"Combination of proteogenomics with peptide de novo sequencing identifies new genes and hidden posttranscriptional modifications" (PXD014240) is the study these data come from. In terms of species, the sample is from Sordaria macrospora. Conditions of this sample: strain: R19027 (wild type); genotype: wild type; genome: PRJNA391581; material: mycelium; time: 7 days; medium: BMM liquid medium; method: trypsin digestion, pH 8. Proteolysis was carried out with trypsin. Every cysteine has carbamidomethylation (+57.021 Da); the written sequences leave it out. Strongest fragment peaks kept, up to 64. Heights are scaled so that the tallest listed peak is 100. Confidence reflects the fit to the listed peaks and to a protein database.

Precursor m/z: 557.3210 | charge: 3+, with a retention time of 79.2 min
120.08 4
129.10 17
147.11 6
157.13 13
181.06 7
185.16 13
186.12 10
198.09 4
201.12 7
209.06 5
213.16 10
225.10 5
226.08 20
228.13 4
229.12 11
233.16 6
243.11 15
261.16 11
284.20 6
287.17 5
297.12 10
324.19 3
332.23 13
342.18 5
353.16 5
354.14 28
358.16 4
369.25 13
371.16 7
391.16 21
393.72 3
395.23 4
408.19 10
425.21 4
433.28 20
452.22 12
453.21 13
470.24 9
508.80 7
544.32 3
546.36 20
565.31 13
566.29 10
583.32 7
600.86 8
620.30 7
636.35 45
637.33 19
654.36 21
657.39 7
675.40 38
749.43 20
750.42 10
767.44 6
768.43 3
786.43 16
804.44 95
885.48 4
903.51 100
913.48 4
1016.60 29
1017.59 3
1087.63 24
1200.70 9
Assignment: QNQVLAIVEELTGKK
ID confidence: 0.99
PTMs: none
Elemental formula: C73H128N20O24
Calculated monoisotopic mass: 1668.9410 Da
Error: +0.1 ppm
Share of listed intensity explained: 85%
From protein: NmrA-like domain-containing protein (SMACR_07474, A0A8S8ZJ84)
Protein positions: 218-232
Organism: Sordaria macrospora
Specificity: one end was not made by the enzyme
Residues whose order the peaks leave open: Q1-N2, G13-K14
Ion assignments:
903.51: y8
804.44: y7
636.35: b6-H2O
675.40: y6
1016.60: y9
354.14: b3-NH3
1087.63: y10
654.36: b6
546.36: y5
433.28: y4
226.08: b2-NH3
749.43: b7-H2O
637.33: b6-NH3
129.10: y1-H2O
786.43: y7-H2O
243.11: b2
332.23: y3
565.31: b5-H2O
185.16: int. VL-CO
453.21: b4-NH3
452.22: b4-H2O
229.12: int. VE
566.29: b5-NH3
213.16: int. VL
750.42: b7-NH3
186.12: int. GK
470.24: b4
1200.70: y11
600.86: y11++
583.32: b5
508.80: y9++
657.39: y6-H2O
201.12: int. VE-CO
371.16: b3
767.44: b7
284.20: int. VLA
147.11: y1
287.17: int. TGK
353.16: b3-H2O
342.18: int. NQV
225.10: b2-H2O
228.13: int. QV
358.16: int. VEE
544.32: y10++
393.72: y7-H2O++